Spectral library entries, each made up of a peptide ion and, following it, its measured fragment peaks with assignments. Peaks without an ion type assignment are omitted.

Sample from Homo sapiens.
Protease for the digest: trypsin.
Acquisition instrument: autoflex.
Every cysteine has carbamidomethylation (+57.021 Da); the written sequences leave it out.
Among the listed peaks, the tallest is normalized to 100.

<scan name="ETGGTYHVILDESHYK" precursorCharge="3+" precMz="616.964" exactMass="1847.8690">
<mz>479.74 534.26 620.82 663.31 752.87 778.33 809.89 827.37 873.42 891.42 1004.52</mz>
<intensity>54 18 18 30 21 47 100 56 20 59 18</intensity>
<annotation>"b9^2+" "y4" "y10^2+" "y5" "y12^2+" "y6" "y14^2+" "b8-H2O" "y7-H2O" "y7" "y8"</annotation>
</scan>
Estimated probability: 99%

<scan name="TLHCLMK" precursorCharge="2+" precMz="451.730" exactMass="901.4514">
<mz>187.14 298.09 344.67 352.20 391.24 401.20 405.16 484.23 512.22 542.22 551.27 607.30 625.31 688.32 801.41</mz>
<intensity>12 11 6 10 17 8 9 6 12 43 40 10 28 100 8</intensity>
<annotation>"a2" "int HC" "y5^2+" "b3" "y3" "y6^2+" "int CLM" "a4" "b4" "int HCLM" "y4" "b5-H2O" "b5" "y5" "y6"</annotation>
</scan>
Estimated probability: 99%

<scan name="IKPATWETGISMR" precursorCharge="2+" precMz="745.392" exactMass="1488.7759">
<mz>242.18 540.76 615.80 616.29 624.81 688.85 689.35 736.38 793.38 979.46 1080.52 1151.54 1248.60</mz>
<intensity>8 5 11 5 100 14 16 6 19 27 16 7 42</intensity>
<annotation>"b2" "y9^2+" "y11-H2O^2+" "y11-NH3^2+" "y11^2+" "y12^2+" "y12^2+ iso1" "parent-H2O^2+" "y7" "y8" "y9" "y10" "y11"</annotation>
</scan>
Estimated probability: 99%

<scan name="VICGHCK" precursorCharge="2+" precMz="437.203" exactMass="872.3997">
<mz>355.12 387.67 444.20 644.22 661.25 774.33</mz>
<intensity>9 6 11 5 100 27</intensity>
<annotation>"int CGH" "y6^2+" "y3" "y5-NH3" "y5" "y6"</annotation>
</scan>
Estimated probability: 85%